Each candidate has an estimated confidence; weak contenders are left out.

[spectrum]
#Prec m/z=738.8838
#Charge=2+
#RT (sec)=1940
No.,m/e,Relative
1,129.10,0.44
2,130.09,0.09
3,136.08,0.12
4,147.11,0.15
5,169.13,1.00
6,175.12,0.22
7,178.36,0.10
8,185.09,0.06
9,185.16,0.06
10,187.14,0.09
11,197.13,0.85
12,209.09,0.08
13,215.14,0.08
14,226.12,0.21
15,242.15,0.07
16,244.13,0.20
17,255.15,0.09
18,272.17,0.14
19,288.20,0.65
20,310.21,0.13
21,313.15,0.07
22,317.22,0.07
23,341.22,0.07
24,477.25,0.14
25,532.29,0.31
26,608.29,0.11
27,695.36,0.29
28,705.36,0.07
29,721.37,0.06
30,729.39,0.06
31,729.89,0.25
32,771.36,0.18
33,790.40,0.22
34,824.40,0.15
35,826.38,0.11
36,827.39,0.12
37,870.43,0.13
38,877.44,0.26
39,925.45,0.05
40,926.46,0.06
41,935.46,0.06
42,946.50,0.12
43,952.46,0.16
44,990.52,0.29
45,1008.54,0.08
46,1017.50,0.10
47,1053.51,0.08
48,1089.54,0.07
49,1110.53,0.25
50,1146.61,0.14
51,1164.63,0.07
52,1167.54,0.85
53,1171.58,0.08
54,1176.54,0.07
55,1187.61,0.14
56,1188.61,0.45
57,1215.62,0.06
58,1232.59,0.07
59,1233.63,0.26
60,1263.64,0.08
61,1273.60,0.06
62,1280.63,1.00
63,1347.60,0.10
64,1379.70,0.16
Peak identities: y1 +R 175.12, y6 790.40, y7 +S 877.44, y8 +L 990.52, y10 +GV 1146.61, b2 +DK 244.13, b11 1215.62, b2-H2O 226.12, b3-H2O 313.15
Peptide call: DKSGVLSPFHFSR - confident, 98%
Molecular formula: C67H101N19O19; Error: +0.6 ppm; Matched intensity: 14%; Backbone bonds with an ion: 7 of 12; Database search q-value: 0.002; Source protein: Probable cinnamyl alcohol dehydrogenase 9 (CAD9, P42734); Position in protein: 20-32; Species: Arabidopsis thaliana; Observed mass: 1475.753 Da; Residues whose order the peaks leave open: D1-K2, G4-V5, P8-F11
Likely interfering peptide: PVLGGTQEYPYPR, 2+, precursor 738.88. Ions: b2 197.13, y2 272.17, b3 310.21, y4 532.29, y5 695.36, y6 824.40, y7 952.46, y8 1053.51, y9 1110.53, y10 1167.54, y11 1280.63, y12 1379.70

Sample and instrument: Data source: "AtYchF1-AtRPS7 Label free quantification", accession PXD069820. The sample material stems from Arabidopsis thaliana. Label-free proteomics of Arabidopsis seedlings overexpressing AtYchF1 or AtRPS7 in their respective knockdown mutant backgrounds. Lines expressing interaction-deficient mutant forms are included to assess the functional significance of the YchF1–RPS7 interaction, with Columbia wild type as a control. The sample: material: whole seedlings; time: 11 days old. The protein sample was treated with trypsin for digestion. The spectra come from Orbitrap Fusion Lumos, and fragmentation was by HCD.